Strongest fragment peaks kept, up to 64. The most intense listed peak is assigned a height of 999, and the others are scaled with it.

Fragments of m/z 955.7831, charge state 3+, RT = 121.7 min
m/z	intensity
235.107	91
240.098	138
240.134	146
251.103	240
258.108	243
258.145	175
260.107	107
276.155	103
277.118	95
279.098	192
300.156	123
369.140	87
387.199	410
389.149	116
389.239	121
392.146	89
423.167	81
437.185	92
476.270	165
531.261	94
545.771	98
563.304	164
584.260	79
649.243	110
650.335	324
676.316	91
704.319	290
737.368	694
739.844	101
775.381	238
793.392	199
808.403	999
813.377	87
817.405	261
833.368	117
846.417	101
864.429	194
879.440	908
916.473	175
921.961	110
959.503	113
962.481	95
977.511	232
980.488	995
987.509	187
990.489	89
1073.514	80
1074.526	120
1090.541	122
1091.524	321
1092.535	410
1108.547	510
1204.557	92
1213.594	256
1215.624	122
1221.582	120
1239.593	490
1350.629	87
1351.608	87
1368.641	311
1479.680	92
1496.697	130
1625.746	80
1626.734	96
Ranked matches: {"EKLC[Carbamidomethyl]YVALDFEQEMQTAASSSSLEK as its M+1 isotope": "medium", "EKLC[Carbamidomethyl]YVALDFEQEMETAASSSSLEK": "very low"}
More than one sequence is compatible with the scan.
Precursor neutral mass: 2864.327 Da (M+1 peak)
Peak identities (best match): 240.098 [int EQ-H2O]; 240.134 [b2-H2O]; 258.108 [int EQ]; 258.145 [b2]; 260.107 [int MQ]; 276.155 [y2]; 277.118 [int FE]; 300.156 [int ALD]; 389.149 [int QEM]; 389.239 [y3]; 392.146 [int DFE]; 423.167 [int C[Carbamidomethyl]YV]; 437.185 [int LC[Carbamidomethyl]Y]; 476.270 [y4]; 531.261 [b4]; 545.771 [y11-H2O^2+]; 563.304 [y5]; 650.335 [y6]; 676.316 [b5-H2O]; 737.368 [y7]; 775.381 [b6-H2O]; 793.392 [b6]; 808.403 [y8]; 813.377 [b13^2+]; 846.417 [b7-H2O]; 864.429 [b7]; 879.440 [y9]; 959.503 [b8-H2O]; 962.481 [y10-H2O]; 977.511 [b8]; 980.488 [y10]; 1074.526 [b9-H2O]; 1090.541 [y11-H2O]; 1091.524 [y11-NH3]; 1092.535 [b9]; 1108.547 [y11]; 1350.629 [b11-H2O]; 1368.641 [b11]; 1479.680 [b12-NH3]; 1496.697 [b12]; 1625.746 [b13]

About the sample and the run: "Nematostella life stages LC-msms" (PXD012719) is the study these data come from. Derived from Nematostella vectensis. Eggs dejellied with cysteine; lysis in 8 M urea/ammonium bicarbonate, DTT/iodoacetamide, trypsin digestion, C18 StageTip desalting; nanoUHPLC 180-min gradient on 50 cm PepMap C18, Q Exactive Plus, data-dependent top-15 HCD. The digestion used trypsin. Dissociation method: HCD.